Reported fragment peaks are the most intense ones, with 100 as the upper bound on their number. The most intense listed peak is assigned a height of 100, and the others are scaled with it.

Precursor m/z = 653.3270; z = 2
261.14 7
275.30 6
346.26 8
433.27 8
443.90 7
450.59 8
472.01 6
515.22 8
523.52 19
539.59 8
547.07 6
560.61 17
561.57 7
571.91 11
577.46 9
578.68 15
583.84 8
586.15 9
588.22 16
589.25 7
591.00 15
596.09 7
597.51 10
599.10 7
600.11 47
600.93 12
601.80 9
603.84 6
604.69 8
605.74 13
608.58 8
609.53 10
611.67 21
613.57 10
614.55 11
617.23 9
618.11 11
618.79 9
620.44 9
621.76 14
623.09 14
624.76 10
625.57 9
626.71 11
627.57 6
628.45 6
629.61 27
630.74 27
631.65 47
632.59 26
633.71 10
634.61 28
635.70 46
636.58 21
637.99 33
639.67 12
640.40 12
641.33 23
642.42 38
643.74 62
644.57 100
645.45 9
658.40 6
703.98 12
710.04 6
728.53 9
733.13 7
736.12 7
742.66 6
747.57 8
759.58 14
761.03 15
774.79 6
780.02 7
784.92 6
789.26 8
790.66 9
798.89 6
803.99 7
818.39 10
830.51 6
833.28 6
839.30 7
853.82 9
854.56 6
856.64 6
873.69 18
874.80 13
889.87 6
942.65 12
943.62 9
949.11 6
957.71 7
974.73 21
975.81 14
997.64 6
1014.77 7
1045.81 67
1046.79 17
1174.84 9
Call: MEATNQATIAGAK (99%)
Molecular formula: C53H92N16O20S; Backbone bonds with an ion: 9 of 12; From protein: Glycosyl hydrolase family 13 catalytic domain-containing protein (SELMODRAFT_446363, D8SQR7); Taxon: Selaginella moellendorffii; Neutral mass: 1304.639 Da; Residues whose order the peaks leave open: T8-I9, G11-K13
Marked peaks: 261.14 b2+; 275.30 y3+; 346.26 y4+; 433.27 b4+; 523.52 y11++; 560.61 y6+; 561.57 y6+ iso1; 588.22 y12++; 613.57 y7-H2O+; 614.55 y7-NH3+; 631.65 y7+; 644.57 precursor-H2O++; 658.40 b6-NH3+; 728.53 b7-H2O+; 742.66 y8-NH3+; 759.58 y8+; 830.51 b8-NH3+; 856.64 y9-NH3+; 873.69 y9+; 874.80 y9+ iso1; 942.65 b9-H2O+; 957.71 y10-NH3+; 974.73 y10+; 975.81 y10+ iso1; 1014.77 b10-NH3+; 1045.81 y11+; 1046.79 y11+ iso1; 1174.84 y12+

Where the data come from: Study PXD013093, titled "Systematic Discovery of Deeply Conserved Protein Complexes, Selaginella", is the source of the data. The sample was prepared from Selaginella moellendorffii. Sample conditions: run type: fraction series; material: green tissue; extract: native protein extract, size exclusion chromatography; fraction: SEC fraction 26. Digest: trypsin. For these measurements the instrument was Orbitrap Fusion Lumos. MS2 resolution: low (0.5 m/z tolerance).